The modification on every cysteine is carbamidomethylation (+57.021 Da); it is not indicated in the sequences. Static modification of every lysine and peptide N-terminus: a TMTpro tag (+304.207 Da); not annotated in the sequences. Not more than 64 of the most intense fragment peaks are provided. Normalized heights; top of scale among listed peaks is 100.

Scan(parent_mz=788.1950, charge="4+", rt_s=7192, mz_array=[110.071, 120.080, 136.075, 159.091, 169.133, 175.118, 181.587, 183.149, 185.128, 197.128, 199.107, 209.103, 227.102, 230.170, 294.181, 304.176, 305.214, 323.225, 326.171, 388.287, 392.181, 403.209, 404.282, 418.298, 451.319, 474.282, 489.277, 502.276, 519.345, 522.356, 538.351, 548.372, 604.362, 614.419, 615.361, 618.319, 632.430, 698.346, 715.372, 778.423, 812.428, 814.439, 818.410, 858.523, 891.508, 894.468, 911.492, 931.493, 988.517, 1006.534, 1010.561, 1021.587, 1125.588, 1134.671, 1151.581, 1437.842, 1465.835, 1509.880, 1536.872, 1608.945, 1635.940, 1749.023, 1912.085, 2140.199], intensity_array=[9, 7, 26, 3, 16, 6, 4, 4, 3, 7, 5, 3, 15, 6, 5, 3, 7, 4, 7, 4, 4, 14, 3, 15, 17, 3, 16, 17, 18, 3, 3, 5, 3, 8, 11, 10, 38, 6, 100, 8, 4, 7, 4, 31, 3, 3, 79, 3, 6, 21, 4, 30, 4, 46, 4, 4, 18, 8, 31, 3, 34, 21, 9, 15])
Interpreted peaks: 110.071: imm H, 136.075: imm Y, 169.133: internal-VP-CO, 175.118: y1, 197.128: internal-VP, 199.107: internal-PE-CO, 209.103: internal-HA, 227.102: internal-PE, 294.181: internal-PVP, 305.214: cleaved tag, 326.171: internal-VPE, 392.181: internal-YID, 403.209: internal-PPHA, 418.298: b1, 489.277: y4, 502.276: internal-PPHAV, 519.345: b2, 614.419: b3-H2O, 615.361: internal-PPHAVI, 618.319: y5, 632.430: b3, 698.346: y6-NH3, 715.372: y6, 814.439: y7, 858.523: b5, 894.468: y8-NH3, 911.492: y8, 1010.561: y9, 1021.587: b6, 1125.588: y10, 1134.671: b7, 1437.842: a10, 1465.835: b10, 1536.872: b11, 1635.940: b12, 1749.023: b13, 1912.085: b14, 2140.199: b16
Proposed sequence: LTLPEYLPPHAVIYIDVPVPEVQSR
Probability correct: 0.99
Mods: only the fixed ones
Molecular formula: C142[13C]7H234N32[15N]2O40
Precursor mass error: +0.4 ppm
Intensity explained: 83%
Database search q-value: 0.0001
Protein's organism: Mus musculus
Residues the ladder does not order: P4-E5, P8-H10, V22-S24

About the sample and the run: Sample species: Mus musculus. Conditions of this sample: material: chondrocytes; extract: total protein (unenriched); fraction: 12. Cleaved with trypsin. For these measurements the instrument was Orbitrap Fusion Lumos.